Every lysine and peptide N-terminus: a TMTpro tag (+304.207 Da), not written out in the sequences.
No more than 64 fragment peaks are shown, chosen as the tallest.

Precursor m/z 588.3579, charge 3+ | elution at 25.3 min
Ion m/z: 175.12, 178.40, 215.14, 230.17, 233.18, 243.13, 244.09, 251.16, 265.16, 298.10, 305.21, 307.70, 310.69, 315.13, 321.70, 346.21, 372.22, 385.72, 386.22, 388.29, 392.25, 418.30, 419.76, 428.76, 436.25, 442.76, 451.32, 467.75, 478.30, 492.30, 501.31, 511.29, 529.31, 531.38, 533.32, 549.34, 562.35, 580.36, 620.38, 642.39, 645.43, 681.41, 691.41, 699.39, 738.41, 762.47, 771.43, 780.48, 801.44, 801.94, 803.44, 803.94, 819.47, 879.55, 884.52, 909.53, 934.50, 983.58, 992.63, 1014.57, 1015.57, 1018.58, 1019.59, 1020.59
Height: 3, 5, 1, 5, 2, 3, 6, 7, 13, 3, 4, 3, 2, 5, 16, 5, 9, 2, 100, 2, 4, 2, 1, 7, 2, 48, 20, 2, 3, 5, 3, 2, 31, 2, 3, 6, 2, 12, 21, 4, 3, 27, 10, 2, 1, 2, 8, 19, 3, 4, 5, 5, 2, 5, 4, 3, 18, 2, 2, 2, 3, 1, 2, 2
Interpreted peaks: 451.32 y_1 +K, 580.36 y_2 +E, 681.41 y_3 +T, 780.48 y_4 +V, 879.55 y_5 +V, 992.63 y_6 +L, 392.25 b_1 +S, 529.31 b_2 +H, 265.16 b_2^2, 642.39 b_3 +I, 321.70 b_3^2, 771.43 b_4 +E, 386.22 b_4^2, 884.52 b_5 +L, 442.76 b_5^2, 983.58 b_6 +V, 492.30 b_6^2, 562.35 y_2-H2O, 762.47 y_4-H2O, 511.29 b_2-H2O, 501.31 a_2, 215.14 int(IE-CO), 243.13 int(IE), 305.21 tag ion
Peptide matches: {"SHIELVVTEK": 0.99}
Molecular formula: C67[13C]14H137N15[15N]4O23
Theoretical neutral mass: 1762.0486 Da
Mass error: +1.9 ppm
Matched intensity: 66%
Bond coverage: 9 of 9
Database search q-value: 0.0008
Observed mass: 1762.052 Da
Cleavage: one end was not made by the enzyme
Residues whose order the peaks leave open: none

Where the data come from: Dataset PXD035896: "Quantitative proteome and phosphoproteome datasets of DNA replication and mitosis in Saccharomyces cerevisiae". The sample was taken from Saccharomyces cerevisiae. Cells harvested by centrifugation, rinsed with 20% TCA, digested, TMT-labelled and multiplexed; proteome and phosphopeptide-enriched fractions analysed on Orbitrap Fusion Lumos and Orbitrap Eclipse. The sample: strain: W303; material: cells; genotype: wild type; medium: YEPD (yeast extract, peptone, glucose); method: TMT isobaric labelling. Digested with trypsin. The fragments were produced by HCD.